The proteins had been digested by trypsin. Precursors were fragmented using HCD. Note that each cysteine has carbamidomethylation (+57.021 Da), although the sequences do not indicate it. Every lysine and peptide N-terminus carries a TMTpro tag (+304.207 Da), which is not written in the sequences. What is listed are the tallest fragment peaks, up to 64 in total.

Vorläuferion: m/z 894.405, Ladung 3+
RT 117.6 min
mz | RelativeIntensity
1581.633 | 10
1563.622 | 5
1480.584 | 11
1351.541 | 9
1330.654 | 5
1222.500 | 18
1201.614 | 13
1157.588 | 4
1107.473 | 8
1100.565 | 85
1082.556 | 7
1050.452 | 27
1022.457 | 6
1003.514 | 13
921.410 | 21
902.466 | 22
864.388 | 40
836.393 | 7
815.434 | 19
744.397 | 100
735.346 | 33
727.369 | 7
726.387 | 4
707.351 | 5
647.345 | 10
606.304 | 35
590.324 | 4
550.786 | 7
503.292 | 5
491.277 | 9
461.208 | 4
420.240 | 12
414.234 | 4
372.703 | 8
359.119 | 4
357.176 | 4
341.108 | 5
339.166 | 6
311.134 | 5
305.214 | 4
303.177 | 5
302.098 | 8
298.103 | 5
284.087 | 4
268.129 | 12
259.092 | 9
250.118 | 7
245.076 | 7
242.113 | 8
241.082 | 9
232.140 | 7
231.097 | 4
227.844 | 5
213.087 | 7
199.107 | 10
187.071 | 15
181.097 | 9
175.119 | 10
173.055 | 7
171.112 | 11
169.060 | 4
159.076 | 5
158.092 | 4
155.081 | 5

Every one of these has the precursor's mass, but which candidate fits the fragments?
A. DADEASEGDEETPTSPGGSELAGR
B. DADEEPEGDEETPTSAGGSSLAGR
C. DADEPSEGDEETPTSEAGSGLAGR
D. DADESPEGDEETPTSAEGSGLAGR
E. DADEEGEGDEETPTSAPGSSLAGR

E. Ion matches (b and y): 8 for A, 11 for B, 7 for C, 7 for D and 27 for E.

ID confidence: secure, 99%
Peak labels:
175.119 y1
232.140 y2
303.177 y3
503.292 y5
590.324 y6
647.345 y7
744.397 y8
372.703 y8^2
815.434 y9
902.466 y10
1003.514 y11
1100.565 y12
550.786 y12^2
1201.614 y13
1330.654 y14
420.240 b1
491.277 b2
606.304 b3
735.346 b4
864.388 b5
921.410 b6
1050.452 b7
1107.473 b8
1222.500 b9
1351.541 b10
1480.584 b11
1581.633 b12
158.092 y1-NH3
726.387 y8-H2O
727.369 y8-NH3
1082.556 y12-H2O
1563.622 b12-H2O
707.351 a4
836.393 a5
1022.457 a7
155.081 int. PG
159.076 int. SA
171.112 int. TP-CO
173.055 int. GD
181.097 int. TP-H2O
187.071 int. AD
199.107 int. TP
213.087 int. ET-H2O
231.097 int. ET
241.082 int. EE-H2O
242.113 int. PGS
245.076 int. DE
259.092 int. EE
284.087 int. EGD-H2O
302.098 int. EGD
357.176 int. PTSA
359.119 int. GEGD
305.214 whole tag